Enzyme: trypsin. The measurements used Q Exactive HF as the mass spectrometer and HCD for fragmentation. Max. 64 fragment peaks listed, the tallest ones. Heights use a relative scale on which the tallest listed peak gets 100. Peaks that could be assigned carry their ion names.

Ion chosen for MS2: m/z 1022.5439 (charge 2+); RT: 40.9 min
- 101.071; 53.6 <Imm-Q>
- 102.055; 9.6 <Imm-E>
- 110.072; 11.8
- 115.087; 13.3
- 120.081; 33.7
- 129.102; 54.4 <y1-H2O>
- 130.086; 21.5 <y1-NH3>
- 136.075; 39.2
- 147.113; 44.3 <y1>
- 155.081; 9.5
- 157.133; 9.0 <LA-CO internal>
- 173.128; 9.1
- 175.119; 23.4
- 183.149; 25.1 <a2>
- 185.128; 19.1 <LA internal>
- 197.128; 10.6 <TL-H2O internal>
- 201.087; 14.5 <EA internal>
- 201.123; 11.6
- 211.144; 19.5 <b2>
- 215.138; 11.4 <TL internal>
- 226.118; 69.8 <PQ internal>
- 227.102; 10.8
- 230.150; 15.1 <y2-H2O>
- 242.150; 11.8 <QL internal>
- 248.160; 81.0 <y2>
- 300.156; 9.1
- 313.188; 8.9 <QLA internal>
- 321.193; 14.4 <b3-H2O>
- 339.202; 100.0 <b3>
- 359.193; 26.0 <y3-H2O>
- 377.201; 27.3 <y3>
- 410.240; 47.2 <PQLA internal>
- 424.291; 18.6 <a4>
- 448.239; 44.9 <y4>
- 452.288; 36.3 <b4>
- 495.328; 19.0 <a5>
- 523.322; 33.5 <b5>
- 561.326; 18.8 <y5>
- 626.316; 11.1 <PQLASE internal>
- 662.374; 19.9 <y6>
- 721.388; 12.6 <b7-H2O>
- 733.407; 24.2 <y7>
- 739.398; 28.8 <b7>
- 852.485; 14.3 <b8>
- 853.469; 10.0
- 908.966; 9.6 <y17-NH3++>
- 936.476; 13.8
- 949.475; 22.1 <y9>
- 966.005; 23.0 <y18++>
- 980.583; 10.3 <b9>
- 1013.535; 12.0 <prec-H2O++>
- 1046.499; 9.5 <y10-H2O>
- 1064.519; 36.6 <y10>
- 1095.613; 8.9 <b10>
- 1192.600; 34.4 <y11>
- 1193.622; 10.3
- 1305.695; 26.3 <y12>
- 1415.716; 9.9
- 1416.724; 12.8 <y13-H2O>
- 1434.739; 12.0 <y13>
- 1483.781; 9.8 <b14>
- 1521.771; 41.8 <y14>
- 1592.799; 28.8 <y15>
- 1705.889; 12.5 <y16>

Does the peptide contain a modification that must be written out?
None.

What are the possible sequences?
LPQLASELKDSEATLAETK (very strong)

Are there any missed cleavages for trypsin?
The peptide has 1, after K9.